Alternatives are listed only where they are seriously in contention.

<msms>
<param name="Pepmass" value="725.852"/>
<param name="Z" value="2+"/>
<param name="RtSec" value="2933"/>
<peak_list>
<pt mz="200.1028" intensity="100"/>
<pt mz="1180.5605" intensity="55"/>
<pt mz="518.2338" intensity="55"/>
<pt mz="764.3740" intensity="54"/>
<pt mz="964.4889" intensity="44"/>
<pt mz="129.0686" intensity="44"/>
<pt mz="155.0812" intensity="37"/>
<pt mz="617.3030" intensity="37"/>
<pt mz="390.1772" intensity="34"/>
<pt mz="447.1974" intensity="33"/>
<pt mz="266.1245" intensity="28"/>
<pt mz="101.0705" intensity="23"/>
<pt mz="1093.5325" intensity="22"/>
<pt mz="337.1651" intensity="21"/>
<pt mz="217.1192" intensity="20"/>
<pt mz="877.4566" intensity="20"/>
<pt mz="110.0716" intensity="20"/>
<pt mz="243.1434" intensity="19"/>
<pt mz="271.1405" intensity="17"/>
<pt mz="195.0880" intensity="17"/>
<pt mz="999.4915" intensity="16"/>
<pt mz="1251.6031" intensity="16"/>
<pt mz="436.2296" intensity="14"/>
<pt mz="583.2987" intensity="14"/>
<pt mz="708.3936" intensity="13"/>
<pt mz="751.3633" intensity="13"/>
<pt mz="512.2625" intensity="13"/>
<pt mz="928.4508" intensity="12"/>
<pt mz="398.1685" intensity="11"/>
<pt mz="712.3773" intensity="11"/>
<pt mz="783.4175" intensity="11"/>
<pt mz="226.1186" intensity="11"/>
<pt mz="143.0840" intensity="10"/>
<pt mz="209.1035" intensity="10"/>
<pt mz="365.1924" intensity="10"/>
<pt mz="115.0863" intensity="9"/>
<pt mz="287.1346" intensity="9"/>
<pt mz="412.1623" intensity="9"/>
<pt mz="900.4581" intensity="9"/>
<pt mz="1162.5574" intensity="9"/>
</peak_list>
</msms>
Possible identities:
#1 GAAASESLFVAGHAY [99%]
Modified residues: none
Chemical formula: C65H95N17O21
Intensity explained: 67%
Cleavages seen: 10 of 14
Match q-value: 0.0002
Precursor neutral mass: 1449.689 Da
Ions assigned: y3 (390.1772), y4 (447.1974), y5 (518.2338), y6 (617.3030), y7 (764.3740), y8 (877.4566), y9 (964.4889), y10 (1093.5325), y11 (1180.5605), y12 (1251.6031), b3 (200.1028), b4 (271.1405), y11-H2O (1162.5574), a2 (101.0705), a4 (243.1434), internal GH (195.0880), internal HA (209.1035), internal AGH (266.1245), internal VAGH (365.1924), imm. H (110.0716)

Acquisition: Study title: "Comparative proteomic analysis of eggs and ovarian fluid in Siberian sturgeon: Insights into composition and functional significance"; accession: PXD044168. Species of origin: Acipenser baerii. The digestion used trypsin. Run on Orbitrap Exploris 480.